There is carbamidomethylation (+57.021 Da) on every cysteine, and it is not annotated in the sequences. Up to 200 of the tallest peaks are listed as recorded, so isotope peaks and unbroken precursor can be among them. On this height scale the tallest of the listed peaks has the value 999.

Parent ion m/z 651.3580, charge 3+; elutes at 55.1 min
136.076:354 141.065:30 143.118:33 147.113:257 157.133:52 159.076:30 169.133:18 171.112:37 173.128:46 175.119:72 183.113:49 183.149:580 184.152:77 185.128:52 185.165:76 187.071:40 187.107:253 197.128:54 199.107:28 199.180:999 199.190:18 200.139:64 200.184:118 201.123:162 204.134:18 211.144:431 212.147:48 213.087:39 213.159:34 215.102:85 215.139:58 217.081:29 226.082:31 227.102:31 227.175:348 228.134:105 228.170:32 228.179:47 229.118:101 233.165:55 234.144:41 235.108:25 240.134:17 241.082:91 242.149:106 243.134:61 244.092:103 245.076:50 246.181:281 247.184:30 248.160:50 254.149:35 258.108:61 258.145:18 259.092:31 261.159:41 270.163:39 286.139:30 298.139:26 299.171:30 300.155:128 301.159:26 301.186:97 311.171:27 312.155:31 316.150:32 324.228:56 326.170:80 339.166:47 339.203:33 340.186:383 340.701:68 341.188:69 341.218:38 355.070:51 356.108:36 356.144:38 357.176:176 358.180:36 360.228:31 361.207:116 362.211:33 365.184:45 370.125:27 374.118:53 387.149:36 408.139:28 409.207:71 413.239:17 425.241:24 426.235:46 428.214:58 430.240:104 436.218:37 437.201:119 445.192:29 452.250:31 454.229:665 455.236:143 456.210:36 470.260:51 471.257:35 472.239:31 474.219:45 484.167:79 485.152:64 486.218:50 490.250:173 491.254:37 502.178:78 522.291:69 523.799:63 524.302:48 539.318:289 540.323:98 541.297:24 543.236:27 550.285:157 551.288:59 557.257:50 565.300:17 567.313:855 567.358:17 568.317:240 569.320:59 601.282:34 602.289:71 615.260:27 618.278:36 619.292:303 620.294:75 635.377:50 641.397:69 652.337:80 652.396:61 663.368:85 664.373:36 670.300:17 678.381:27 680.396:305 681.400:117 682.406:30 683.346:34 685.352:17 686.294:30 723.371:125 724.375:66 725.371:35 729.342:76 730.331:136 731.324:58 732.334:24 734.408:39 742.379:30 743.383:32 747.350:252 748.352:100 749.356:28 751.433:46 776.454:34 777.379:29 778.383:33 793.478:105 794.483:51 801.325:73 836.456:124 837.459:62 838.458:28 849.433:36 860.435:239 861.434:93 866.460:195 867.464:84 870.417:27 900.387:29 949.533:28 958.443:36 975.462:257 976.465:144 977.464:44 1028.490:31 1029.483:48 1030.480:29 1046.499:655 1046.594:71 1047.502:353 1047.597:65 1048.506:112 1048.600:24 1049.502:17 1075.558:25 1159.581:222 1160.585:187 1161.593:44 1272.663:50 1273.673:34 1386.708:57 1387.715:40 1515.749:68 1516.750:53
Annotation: 147.113 (y1+) | 199.180 (a2+) | 200.184 (a2+ isotope) | 227.175 (b2+) | 228.170 (y2-H2O+) | 228.179 (b2+ isotope) | 246.181 (y2+) | 247.184 (y2+ isotope) | 300.155 (int(IAD)) | 301.159 (int(IAD) isotope) | 324.228 (b3+) | 339.166 (int(LEN-H2O)) | 340.186 (int(PLE)) | 341.188 (int(PLE) isotope) | 341.218 (int(NII)) | 356.108 (int(EED-H2O)) | 357.176 (int(LEN)) | 358.180 (int(LEN) isotope) | 361.207 (y3+) | 362.211 (y3+ isotope) | 374.118 (int(EED)) | 387.149 (int(QEE)) | 413.239 (int(IIAD)) | 428.214 (int(ADLQ)) | 454.229 (int(PLEN)) | 455.236 (int(PLEN) isotope) | 470.260 (int(LENI)) | 472.239 (y4-H2O+) | 486.218 (int(DLQE)) | 490.250 (y4+) | 491.254 (y4+ isotope) | 502.178 (int(QEED)) | 567.313 (int(PLENI)) | 568.317 (int(PLENI) isotope) | 569.320 (int(PLENI) 2nd isotope) | 601.282 (y5-H2O+) | 619.292 (y5+) | 620.294 (y5+ isotope) | 663.368 (b6-NH3+) | 664.373 (b6-NH3+ isotope) | 680.396 (b6+) | 681.400 (b6+ isotope) | 682.406 (b6+ 2nd isotope) | 729.342 (y6-H2O+) | 730.331 (y6-NH3+) | 747.350 (y6+) | 748.352 (y6+ isotope) | 749.356 (y6+ 2nd isotope) | 776.454 (b7-NH3+) | 793.478 (b7+) | 794.483 (b7+ isotope) | 860.435 (y7+) | 861.434 (y7+ isotope) | 958.443 (y8-NH3+) | 975.462 (y8+) | 976.465 (y8+ isotope) | 977.464 (y8+ 2nd isotope) | 1028.490 (y9-H2O+) | 1046.499 (y9+) | 1047.502 (y9+ isotope) | 1048.506 (y9+ 2nd isotope) | 1049.502 (y9+ 3rd isotope) | 1159.581 (y10+) | 1160.585 (y10+ isotope) | 1161.593 (y10+ 2nd isotope) | 1272.663 (y11+) | 1273.673 (y11+ isotope) | 1386.708 (y12+) | 1387.715 (y12+ isotope) | 1515.749 (y13+) | 1516.750 (y13+ isotope)
First choice: IIPLENIIADLQEEDVK
Chance of being right: 99%
Mods: none | Chemical formula: C87H146N20O30 | Monoisotopic mass: 1951.0514 Da | Mass error: +0.4 ppm | Intensity explained: 56% | Cleavages seen: 15 of 16 | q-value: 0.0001 | Protein match: 3-dehydroquinate synthase (aroB', O26680) | Organism: Methanothermobacter thermautotrophicus | Residues the ladder does not order: none

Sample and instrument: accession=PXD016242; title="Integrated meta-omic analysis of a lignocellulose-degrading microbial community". Sample details: organism: SEM1b microbial consortium (Ruminiclostridium thermocellum, Coprothermobacter proteolyticus, Methanothermobacter thermautotrophicus and others); material: cells from culture; medium: spruce cellulose medium; time: 18 h. The enzyme used for digestion was trypsin. MS/MS on Q Exactive, fragmentation by HCD.